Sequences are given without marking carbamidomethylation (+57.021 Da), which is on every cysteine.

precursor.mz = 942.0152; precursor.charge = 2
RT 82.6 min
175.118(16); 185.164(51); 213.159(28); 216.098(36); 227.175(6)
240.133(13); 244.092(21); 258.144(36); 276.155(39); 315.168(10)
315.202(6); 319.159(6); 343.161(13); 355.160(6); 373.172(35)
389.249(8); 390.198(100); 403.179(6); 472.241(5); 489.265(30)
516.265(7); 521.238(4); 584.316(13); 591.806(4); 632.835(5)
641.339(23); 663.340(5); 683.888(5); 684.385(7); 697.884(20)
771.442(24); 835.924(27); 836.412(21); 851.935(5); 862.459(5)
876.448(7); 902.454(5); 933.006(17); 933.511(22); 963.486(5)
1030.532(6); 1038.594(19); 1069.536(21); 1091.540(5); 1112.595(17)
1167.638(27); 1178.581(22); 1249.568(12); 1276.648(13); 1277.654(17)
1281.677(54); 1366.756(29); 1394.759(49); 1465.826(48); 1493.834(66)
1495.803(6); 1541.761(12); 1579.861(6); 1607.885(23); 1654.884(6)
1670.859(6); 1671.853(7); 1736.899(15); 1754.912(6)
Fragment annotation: a2 (185.16) | b2 (213.16) | internal EN-CO (216.10) | internal EN (244.09) | y2-H2O (258.14) | y2 (276.16) | internal VEN (343.16) | y3-NH3 (373.17) | y3 (390.20) | internal VSSE (403.18) | y4-NH3 (472.24) | y4 (489.27) | b5 (516.27) | b11²⁺ (584.32) | b12-NH3²⁺ (632.84) | b12²⁺ (641.34) | y12²⁺ (684.39) | b13²⁺ (697.88) | b7 (771.44) | y15²⁺ (835.92) | p-H2O²⁺ (933.01) | p-NH3²⁺ (933.51) | b10 (1038.59) | y10 (1112.60) | b11 (1167.64) | b12 (1281.68) | b13 (1394.76) | a14 (1465.83) | b14 (1493.83) | b15 (1607.89) | y15 (1670.86) | y15 iso1 (1671.85) | b16 (1736.90)
Peptide matches: {"LVSSEVRPAVENLVNEK": "very strong"}
Modified residues: none | Precursor error: -0.1 ppm | Matched intensity: 75% | Backbone bonds with an ion: 10 of 16 | Organism: Ruegeria pomeroyi | Observed mass: 1882.016 Da

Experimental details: Organisms in this study: Alteromonas macleodii and Ruegeria pomeroyi DSS-3. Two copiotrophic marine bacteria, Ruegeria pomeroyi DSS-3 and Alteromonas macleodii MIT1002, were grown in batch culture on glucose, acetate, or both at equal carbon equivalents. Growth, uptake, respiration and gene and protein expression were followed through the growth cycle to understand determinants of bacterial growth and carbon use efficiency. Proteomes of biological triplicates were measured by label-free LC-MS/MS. Sample conditions: strain: DSS-3; material: cells; medium: acetate. Protein digestion was performed with trypsin. Acquisition was done on Orbitrap Fusion.